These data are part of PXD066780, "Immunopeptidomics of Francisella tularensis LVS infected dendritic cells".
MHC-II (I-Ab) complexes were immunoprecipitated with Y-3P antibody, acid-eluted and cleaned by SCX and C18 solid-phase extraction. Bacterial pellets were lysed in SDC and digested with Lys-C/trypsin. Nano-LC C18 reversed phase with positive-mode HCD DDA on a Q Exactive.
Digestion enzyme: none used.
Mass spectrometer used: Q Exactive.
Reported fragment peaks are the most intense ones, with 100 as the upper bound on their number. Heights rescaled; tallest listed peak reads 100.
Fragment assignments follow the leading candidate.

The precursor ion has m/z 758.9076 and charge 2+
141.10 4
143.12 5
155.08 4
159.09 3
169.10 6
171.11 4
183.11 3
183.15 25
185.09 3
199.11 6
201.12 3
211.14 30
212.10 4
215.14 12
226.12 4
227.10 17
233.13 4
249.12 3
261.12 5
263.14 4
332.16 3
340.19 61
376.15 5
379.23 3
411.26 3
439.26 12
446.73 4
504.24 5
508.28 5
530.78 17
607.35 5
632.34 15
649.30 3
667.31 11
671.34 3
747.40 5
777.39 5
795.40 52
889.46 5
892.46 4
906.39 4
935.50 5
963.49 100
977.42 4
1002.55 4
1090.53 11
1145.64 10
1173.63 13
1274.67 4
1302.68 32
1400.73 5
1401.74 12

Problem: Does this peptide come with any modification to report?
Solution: Nope.

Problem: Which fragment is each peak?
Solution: {"141.10": "internal PA-CO", "169.10": "internal PA", "183.15": "internal PL-CO", "185.09": "internal PS", "211.14": "internal PL", "215.14": "y2", "233.13": "internal YP-CO", "249.12": "internal TF", "261.12": "internal YP", "332.16": "internal AYP", "340.19": "internal PLE", "379.23": "internal PAPL", "439.26": "y4-H2O", "446.73": "b8(2+)", "504.24": "internal PSTFA", "508.28": "internal PAPLE", "530.78": "b10(2+)", "607.35": "y6-H2O", "632.34": "b6", "667.31": "internal PSTFAY", "777.39": "b7-H2O", "795.40": "b7", "892.46": "b8", "935.50": "a9", "963.49": "b9", "1145.64": "a11", "1173.63": "b11", "1302.68": "b12", "1401.74": "b13"}

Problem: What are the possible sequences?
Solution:
1) KPSTFAYPAPLEVP: very high